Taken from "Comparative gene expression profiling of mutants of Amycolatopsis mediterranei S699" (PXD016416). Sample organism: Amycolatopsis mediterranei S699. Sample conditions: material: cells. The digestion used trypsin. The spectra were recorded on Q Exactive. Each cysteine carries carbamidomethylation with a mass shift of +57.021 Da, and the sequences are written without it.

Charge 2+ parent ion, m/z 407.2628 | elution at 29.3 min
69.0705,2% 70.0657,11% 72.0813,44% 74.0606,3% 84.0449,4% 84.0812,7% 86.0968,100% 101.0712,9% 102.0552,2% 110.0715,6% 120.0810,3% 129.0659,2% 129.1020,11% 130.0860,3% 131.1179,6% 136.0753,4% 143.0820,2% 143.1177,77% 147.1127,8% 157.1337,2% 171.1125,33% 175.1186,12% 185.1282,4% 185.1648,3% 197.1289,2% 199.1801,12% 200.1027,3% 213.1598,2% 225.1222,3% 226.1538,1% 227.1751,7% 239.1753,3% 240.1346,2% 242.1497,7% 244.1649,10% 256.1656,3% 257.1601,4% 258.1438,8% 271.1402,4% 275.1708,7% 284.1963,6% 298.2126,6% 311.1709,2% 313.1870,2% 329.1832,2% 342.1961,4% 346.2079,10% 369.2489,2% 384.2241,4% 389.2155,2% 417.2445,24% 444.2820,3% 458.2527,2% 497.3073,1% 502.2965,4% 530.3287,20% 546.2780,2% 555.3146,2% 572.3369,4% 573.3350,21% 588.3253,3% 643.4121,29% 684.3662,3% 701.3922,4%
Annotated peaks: y1 (147.1127); y2 (275.1708); y3 (346.2079); y4 (417.2445); y5 (530.3287); y6 (643.4121); b2 (171.1125); b3 (284.1963); y1-H2O (129.1020); y1-NH3 (130.0860); y2-H2O (257.1601); y2-NH3 (258.1438); y3-NH3 (329.1832); a2 (143.1177); internal AA (143.0820); internal LA-CO (157.1337); internal LA (185.1282); internal VL-CO (185.1648); internal LL-CO (199.1801); internal AQ (200.1027); internal VL (213.1598); internal LL (227.1751); internal LAA (256.1656); internal AAQ (271.1402); internal LLA (298.2126); internal LLAA (369.2489); internal LAAQ (384.2241); imm. V (72.0813); imm. Q-NH3 (84.0449); imm. K-NH3 (84.0812); imm. L/I (86.0968); imm. Q (101.0712)
Possible identities:
1. AVLLAAQK [99%]
Mods: none
Share of listed intensity explained: 77%
Bonds covered: 6 of 7
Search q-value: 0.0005
Species: Amycolatopsis mediterranei
Observed mass: 812.511 Da
Order not shown by the fragments: A1-V2
Likely interfering peptide: IQALVDR (2+), giving y1 (175.1186); b2 (242.1497); b3 (313.1870); y3 (389.2155); y4 (502.2965); y5 (573.3350); y6 (701.3922)